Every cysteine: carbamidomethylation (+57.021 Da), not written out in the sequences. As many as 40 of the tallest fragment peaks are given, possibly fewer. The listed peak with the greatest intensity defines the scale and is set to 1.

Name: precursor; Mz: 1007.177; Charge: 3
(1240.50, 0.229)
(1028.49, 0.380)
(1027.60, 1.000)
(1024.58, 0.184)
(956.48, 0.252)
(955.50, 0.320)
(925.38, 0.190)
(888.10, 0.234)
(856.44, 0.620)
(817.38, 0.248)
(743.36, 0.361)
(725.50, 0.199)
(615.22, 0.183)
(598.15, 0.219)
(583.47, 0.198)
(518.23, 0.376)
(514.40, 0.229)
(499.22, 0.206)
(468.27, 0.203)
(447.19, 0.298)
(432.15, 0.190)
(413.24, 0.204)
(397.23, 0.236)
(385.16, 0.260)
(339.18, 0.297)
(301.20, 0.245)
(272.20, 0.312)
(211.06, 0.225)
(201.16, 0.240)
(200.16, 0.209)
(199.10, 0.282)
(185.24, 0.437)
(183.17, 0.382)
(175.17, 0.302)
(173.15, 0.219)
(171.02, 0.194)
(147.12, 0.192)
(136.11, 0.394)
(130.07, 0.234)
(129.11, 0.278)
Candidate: HYQADGAIVSPTPLQEDGIPLWIAGGGEK (fairly confident, 90%)
Mods: none
Formula: C136H207N35O43
Calculated monoisotopic mass: 3018.5087 Da
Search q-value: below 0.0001
Taxon: Mycolicibacterium smegmatis
Assignments: y1-H2O 129.11 | Imm-Y 136.11 | y1 147.12 | b2 301.20 | y5 447.19 | y10++ 514.40 | y6 518.23 | b5 615.22 | b7 743.36 | y8 817.38 | b8 856.44 | b9 955.50 | y10 1027.60 | y10 isotope 1028.49 | b12 1240.50

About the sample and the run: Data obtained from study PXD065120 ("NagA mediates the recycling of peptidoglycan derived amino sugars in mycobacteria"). Sample from Mycolicibacterium smegmatis. Experimental condition: material: whole cells; medium: Middlebrook 7H9; time: mid-exponential phase (OD600 0.8); genotype: nagA deletion mutant. Enzyme: trypsin. MS/MS acquired on Orbitrap Fusion. Fragments were measured at unit resolution, so match them within 0.5 m/z.